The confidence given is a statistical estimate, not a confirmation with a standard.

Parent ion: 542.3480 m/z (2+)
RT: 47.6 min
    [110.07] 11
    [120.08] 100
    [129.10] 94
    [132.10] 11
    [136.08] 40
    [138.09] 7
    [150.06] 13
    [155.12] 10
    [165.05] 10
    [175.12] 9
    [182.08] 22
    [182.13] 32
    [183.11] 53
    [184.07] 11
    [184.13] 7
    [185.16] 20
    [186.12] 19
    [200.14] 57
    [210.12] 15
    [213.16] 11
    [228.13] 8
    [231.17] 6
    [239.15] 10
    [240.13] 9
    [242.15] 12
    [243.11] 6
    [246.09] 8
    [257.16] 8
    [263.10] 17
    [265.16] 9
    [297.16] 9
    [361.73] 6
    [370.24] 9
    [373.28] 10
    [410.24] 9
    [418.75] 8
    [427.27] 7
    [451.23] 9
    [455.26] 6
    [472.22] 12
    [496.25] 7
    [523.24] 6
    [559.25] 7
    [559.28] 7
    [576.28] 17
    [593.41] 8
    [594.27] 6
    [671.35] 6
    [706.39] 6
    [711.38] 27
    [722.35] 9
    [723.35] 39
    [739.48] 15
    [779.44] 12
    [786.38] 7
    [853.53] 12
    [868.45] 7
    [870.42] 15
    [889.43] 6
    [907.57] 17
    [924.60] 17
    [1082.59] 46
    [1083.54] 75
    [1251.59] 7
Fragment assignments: y1 +L 132.10 | y2 +V 231.17 | b2 +KQ 257.16 | b6 739.48 | b6++ 370.24 | b7 +N 853.53 | b7++ 427.27 | y2-H2O 213.16 | y4-H2O 455.26 | b2-H2O 239.15 | b2-NH3 240.13 | b5-H2O 593.41 | b6-NH3++ 361.73 | b7-NH3++ 418.75
Leading candidate: KQKLLQNVL [fairly confident]
Mods: none | Elemental formula: C49H90N14O13 | Error: +0.2 ppm | Matched intensity: 11% | Bonds covered: 4 of 8

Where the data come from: Sample origin: Homo sapiens. Sample preparation did not include digestion with a protease. Which instrument? orbitrap.